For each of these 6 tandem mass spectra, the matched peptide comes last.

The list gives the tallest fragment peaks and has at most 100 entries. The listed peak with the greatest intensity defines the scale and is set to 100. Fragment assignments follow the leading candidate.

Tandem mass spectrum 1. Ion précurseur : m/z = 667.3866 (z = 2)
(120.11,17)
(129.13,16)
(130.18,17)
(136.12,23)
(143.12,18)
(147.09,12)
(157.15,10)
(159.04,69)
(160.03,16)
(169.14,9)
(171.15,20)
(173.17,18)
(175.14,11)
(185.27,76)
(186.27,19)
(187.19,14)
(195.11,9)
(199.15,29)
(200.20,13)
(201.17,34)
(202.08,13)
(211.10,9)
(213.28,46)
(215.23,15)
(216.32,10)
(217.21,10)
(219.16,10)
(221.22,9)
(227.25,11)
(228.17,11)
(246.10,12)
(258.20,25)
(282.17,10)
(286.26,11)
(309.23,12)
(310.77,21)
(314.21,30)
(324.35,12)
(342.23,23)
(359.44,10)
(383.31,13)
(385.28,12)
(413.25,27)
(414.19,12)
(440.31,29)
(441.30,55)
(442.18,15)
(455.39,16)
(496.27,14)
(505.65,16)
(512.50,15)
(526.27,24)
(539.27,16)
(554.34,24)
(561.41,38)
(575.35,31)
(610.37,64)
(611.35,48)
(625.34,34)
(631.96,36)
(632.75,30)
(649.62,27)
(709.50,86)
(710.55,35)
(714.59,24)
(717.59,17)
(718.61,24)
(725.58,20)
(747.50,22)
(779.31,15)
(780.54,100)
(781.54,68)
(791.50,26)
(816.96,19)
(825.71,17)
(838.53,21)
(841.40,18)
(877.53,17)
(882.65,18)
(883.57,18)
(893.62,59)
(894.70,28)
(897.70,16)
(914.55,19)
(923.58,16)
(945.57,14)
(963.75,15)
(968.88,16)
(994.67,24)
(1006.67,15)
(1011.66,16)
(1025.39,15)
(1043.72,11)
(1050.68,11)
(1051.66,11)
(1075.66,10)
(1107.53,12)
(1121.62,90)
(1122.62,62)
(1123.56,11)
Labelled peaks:
- y1 +K, 147.09
- y2 +V, 246.10
- y3 +H, 383.31
- y4 +G, 440.31
- y5 +V, 539.27
- y6 +A, 610.37
- y7 +V, 709.50
- y8 +A, 780.54
- y9 +L, 893.62
- y10 +C[+125.0477], 1121.62
- y10^2+, 561.41
- b2 +VL, 213.28
- b3 +C[+125.0477], 441.30
- b4 +L, 554.34
- b5 +A, 625.34
- y1-18, 129.13
- y1-17, 130.18
- a2, 185.27
- a3, 413.25
- b3 isotope, 442.18
- y7 isotope, 710.55
- y9 isotope, 894.70
- y10 isotope, 1122.62
Suggested sequence: VLC[+125.0477]LAVAVGHVK
Conf.: 0.90

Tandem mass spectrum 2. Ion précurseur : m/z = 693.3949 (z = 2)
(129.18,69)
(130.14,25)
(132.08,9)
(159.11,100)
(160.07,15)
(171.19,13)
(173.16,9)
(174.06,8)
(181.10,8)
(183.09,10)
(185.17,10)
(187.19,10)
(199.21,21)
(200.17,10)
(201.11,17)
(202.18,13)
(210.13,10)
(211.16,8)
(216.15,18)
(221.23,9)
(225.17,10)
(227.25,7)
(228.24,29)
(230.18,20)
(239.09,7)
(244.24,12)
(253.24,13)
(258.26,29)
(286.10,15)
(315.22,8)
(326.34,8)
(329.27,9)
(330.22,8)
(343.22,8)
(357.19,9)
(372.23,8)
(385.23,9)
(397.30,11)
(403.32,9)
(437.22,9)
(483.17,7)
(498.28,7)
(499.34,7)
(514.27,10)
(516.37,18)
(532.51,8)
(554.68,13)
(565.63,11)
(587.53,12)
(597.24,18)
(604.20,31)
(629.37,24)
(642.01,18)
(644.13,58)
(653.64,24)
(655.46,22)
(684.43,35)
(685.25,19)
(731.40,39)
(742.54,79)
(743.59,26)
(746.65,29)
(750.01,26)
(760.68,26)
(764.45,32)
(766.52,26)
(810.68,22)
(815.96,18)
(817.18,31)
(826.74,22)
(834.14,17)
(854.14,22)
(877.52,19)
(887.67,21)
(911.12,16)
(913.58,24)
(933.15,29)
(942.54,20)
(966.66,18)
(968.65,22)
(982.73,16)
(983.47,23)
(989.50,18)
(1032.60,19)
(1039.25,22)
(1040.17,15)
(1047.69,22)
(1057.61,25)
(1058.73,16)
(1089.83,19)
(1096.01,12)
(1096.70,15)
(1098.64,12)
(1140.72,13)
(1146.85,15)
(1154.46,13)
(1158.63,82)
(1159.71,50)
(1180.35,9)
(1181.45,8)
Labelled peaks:
- y2 +C[+125.0477]R, 403.32
- y3 +L, 516.37
- y4 +I, 629.37
- y5 +L, 742.54
- y7 +TV, 942.54
- y8 +D, 1057.61
- y9 +T, 1158.63
- y10^2+ +K, 644.13
- b2 +VK, 228.24
- b3 +T, 329.27
- y2-18, 385.23
- y3-18, 498.28
- y3-17, 499.34
- b2-18, 210.13
- b9-17, 966.66
- precursor-18^2+, 684.43
- y5 isotope, 743.59
- y8 isotope, 1058.73
- y9 isotope, 1159.71
Suggested sequence: VKTDTVLILC[+125.0477]R
Conf.: 0.90

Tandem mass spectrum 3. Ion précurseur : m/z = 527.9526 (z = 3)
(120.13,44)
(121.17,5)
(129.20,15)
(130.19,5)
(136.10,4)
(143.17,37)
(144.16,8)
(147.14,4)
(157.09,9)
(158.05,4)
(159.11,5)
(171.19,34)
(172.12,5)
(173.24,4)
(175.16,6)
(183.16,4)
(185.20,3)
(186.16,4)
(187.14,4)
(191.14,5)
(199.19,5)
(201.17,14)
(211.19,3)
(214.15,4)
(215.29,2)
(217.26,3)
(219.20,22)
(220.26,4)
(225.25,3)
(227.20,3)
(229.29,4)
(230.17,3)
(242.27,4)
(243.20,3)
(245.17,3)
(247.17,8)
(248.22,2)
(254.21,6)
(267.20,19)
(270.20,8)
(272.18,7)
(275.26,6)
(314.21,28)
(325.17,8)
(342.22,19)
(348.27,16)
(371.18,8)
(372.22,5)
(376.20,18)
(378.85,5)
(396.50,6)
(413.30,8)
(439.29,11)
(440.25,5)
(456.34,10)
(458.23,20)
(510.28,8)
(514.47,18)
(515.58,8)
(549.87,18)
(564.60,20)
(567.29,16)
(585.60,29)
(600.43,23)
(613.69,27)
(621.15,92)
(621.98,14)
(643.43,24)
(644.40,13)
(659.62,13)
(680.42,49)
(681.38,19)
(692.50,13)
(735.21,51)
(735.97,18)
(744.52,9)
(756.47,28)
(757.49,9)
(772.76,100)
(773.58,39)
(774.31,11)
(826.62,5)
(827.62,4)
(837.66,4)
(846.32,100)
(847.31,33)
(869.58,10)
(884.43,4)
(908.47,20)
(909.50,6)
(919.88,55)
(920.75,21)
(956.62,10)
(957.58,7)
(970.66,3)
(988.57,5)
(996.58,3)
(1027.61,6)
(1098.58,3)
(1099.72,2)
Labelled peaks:
- y1 +R, 175.16
- y4 +PAD, 458.23
- y6 +GK, 643.43
- y7 +L, 756.47
- y7^2+, 378.85
- y8 +I, 869.58
- y9 +S, 956.62
- y10 +A, 1027.61
- y10^2+, 514.47
- y11 +A, 1098.58
- y11^2+, 549.87
- y12^2+ +A, 585.60
- y13^2+ +A, 621.15
- y14^2+ +C[+125.0477], 735.21
- b2 +LC[+125.0477], 342.22
- b3 +A, 413.30
- b8, 826.62
- b10 +LG, 996.58
- y1-18, 157.09
- y2-18, 272.18
- b7-18^2+, 348.27
- y6 isotope, 644.40
- y7 isotope, 757.49
- y9 isotope, 957.58
- y11 isotope, 1099.72
Suggested sequence: LC[+125.0477]AAAASILGKPADR
Conf.: 0.90

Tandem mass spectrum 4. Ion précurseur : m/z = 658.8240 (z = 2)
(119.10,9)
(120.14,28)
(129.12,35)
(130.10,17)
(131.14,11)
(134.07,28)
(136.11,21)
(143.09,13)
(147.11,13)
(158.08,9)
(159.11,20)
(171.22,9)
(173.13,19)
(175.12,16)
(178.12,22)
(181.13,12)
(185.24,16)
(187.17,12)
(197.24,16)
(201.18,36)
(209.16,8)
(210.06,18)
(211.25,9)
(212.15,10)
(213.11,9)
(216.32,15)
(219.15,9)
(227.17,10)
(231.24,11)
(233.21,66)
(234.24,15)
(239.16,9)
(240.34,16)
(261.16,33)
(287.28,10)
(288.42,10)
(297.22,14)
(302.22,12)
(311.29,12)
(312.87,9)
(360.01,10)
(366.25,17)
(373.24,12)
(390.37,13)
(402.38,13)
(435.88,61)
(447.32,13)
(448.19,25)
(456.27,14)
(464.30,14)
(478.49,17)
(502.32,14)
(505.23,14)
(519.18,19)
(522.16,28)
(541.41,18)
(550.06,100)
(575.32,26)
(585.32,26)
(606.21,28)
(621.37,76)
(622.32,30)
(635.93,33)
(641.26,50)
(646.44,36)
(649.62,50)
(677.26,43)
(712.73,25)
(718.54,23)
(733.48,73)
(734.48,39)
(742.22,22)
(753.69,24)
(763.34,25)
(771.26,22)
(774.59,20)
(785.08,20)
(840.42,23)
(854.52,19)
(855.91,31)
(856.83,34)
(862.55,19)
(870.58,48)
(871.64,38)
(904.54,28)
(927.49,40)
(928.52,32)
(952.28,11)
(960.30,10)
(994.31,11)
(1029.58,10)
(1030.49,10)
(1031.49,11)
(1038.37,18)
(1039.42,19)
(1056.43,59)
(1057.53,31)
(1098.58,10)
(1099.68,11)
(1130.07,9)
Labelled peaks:
- y1 +R, 175.12
- y5, 575.32
- y6 +A, 646.44
- y7 +S, 733.48
- y8 +H, 870.58
- y8^2+, 435.88
- y9 +C[+125.0477], 1098.58
- y9^2+, 550.06
- b2 +FA, 219.15
- b3 +C[+125.0477], 447.32
- b6 +HSA, 742.22
- b2-18, 201.18
- precursor-18^2+, 649.62
- y7 isotope, 734.48
Suggested sequence: FAC[+125.0477]HSASLTVR
Conf.: 0.90

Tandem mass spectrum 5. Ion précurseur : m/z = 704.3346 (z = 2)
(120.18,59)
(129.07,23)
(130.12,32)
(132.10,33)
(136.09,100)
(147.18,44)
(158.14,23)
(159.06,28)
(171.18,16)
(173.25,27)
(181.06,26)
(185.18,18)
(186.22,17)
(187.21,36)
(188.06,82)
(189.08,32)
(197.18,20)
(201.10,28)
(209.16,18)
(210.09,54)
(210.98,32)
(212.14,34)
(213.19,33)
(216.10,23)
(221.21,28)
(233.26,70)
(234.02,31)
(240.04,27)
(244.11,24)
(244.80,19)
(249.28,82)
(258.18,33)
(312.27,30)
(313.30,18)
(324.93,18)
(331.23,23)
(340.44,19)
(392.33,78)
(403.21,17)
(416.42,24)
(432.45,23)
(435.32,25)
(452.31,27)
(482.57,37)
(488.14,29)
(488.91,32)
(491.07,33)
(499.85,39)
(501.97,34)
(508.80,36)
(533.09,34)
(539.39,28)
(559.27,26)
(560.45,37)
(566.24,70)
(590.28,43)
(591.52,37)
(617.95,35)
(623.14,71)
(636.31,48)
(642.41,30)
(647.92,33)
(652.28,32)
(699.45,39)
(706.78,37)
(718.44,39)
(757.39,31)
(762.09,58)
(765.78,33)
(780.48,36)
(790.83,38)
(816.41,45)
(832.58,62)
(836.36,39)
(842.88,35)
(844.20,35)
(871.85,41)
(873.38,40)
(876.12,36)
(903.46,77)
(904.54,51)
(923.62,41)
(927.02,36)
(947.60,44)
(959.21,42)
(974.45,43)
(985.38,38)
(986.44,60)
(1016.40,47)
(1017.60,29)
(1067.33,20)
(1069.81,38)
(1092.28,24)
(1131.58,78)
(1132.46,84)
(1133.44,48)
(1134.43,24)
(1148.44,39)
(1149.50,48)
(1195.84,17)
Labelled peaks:
- y1 +K, 147.18
- y6, 903.46
- y6^2+, 452.31
- y7 +L, 1016.40
- y7^2+, 508.80
- y8 +D, 1131.58
- b3 +YLD, 392.33
- b5 +LH, 642.41
- b6 +D, 757.39
- b7 +C[+125.0477], 985.38
- b8 +Y, 1148.44
- y1-18, 129.07
- a2, 249.28
- y6 isotope, 904.54
Suggested sequence: YLDLHDC[+125.0477]YLK
Conf.: 0.90

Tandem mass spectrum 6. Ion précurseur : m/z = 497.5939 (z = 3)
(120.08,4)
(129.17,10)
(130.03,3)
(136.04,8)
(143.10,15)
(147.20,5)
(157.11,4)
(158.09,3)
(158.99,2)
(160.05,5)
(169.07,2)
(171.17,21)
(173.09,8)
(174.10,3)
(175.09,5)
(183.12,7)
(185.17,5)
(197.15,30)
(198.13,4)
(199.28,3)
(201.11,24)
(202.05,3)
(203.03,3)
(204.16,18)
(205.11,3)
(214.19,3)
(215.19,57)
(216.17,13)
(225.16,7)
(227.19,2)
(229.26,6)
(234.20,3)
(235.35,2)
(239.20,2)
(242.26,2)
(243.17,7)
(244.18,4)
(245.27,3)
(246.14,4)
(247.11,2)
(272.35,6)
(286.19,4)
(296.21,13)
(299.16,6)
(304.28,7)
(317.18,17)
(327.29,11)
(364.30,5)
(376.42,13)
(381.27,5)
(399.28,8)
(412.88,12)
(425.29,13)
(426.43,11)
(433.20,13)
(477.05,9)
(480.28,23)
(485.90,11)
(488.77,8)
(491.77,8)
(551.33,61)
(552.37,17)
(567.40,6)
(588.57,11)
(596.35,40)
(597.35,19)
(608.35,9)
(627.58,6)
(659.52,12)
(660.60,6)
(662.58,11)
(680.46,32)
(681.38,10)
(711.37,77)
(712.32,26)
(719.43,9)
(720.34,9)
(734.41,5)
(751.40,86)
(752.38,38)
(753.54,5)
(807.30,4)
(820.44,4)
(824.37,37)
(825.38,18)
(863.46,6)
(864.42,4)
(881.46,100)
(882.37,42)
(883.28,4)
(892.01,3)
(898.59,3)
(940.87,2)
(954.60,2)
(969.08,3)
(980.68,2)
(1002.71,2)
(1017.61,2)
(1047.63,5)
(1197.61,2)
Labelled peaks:
- y1 +K, 147.20
- y2 +V, 246.14
- y3^2+ +F, 197.15
- y5 +TG, 551.33
- y6 +G, 608.35
- b3 +KVV, 327.29
- y1-18, 129.17
- b6-18, 751.40
- a3, 299.16
- y4-17 or b7-18^2+, 433.20
- imm. F, 120.08
- y5 isotope, 552.37
- b6-18 isotope, 752.38
Suggested sequence: KVVVC[+125.0477]DNGTGFVK
Conf.: 0.90

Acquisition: Sample: Homo sapiens. The study asks how newly ubiquitinated alpha-synuclein is trafficked and degraded, using a fluorescence complementation assay in living cells. Alpha-synuclein immunoprecipitates from HEK293 cells co-expressing alpha-synuclein with wild-type or conjugation-deficient (deltaGG) ubiquitin were analysed by label-free LC-MS/MS to find interacting proteins and ubiquitin chain types. Anti-alpha-synuclein immunoprecipitation, on-bead reduction, iodoacetamide alkylation, SMART Digest trypsin at 70°C; nanoLC on 50 cm EasySpray column, 60 min gradient; Orbitrap Fusion Lumos or Q Exactive, HCD with ion trap MS2, label-free MaxQuant quantification. Peptides were produced with trypsin as the protease. Fragment masses are of low resolution, good to about 0.5 m/z.